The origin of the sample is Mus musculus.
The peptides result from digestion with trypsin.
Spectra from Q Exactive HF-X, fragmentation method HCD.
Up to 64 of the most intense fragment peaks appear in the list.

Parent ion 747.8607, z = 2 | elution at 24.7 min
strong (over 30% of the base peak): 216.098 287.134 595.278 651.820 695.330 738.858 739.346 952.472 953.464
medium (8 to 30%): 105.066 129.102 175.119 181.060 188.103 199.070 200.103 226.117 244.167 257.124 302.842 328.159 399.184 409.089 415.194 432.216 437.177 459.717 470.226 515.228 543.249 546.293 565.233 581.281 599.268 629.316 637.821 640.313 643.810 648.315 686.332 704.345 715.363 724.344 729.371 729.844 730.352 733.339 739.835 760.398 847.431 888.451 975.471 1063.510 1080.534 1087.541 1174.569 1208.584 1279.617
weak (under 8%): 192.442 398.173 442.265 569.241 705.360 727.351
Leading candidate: unknown
Measured neutral mass: 1493.707 Da